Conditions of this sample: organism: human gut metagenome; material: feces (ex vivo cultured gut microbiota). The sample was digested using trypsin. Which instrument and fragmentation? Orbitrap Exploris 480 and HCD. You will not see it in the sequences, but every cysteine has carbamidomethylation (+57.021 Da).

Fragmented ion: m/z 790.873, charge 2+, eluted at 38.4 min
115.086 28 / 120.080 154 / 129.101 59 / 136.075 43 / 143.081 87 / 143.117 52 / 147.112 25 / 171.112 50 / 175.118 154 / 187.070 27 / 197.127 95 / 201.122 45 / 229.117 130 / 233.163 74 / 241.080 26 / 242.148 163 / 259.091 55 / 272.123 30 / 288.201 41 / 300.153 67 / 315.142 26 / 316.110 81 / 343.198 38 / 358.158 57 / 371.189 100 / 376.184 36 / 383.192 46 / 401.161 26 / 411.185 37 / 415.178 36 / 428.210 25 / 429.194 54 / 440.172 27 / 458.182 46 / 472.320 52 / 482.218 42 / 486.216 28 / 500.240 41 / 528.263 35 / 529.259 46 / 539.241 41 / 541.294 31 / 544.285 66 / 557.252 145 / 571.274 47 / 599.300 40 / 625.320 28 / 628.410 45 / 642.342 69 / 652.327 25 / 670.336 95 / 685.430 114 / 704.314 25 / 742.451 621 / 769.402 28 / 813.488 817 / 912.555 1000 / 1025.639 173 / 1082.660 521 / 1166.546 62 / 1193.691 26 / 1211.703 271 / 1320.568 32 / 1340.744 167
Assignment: FLDATTDICPNWK
Probability correct: 90%
Modifications: only the fixed ones
Chemical formula: C71H105N17O22S
Theoretical neutral mass: 1579.7341 Da
Share of listed intensity explained: 7%
Bond coverage: 5 of 12
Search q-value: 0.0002
Neutral mass: 1579.731 Da
Residues whose order the peaks leave open: F1-L2, A4-I8, P10-W12
Annotated peaks:
- F immonium, 120.080
- y1-H2O, 129.101
- y1, 147.112
- a2, 233.163
- b3, 376.184
- y4, 544.285
- y5, 704.314
- y11, 1320.568